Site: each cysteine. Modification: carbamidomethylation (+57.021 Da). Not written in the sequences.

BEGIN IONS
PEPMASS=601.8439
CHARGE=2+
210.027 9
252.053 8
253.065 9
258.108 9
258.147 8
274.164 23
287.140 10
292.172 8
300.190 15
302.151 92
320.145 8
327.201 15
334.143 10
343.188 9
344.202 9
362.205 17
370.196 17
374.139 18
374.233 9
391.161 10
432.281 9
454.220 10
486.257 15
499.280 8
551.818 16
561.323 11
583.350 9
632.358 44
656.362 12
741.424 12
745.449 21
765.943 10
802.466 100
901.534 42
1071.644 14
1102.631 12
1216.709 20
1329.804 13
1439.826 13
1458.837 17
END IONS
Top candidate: MGLVGLAETLAK (prob. 99%)
Mods: none | Elemental formula: C53H95N13O16S | Theoretical neutral mass: 1201.6740 Da | Precursor error: -0.7 ppm | Explained intensity: 48% | Neutral mass: 1201.673 Da | Residues the ladder does not order: G2-L3, T9-K12
Peak labels:
302.151	b3
327.201	GLVG internal
432.281	y4
561.323	y5
632.358	y6
745.449	y7
802.466	y8
901.534	y9
1071.644	y11

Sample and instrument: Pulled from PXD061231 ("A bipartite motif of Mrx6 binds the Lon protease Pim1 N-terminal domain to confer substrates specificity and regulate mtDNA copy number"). Biological source: Saccharomyces cerevisiae. The sample: material: mitochondria. The protease here was trypsin. These spectra were measured on impact II. Where isotope peaks gave a fragment's charge, it was converted to its singly charged m/z.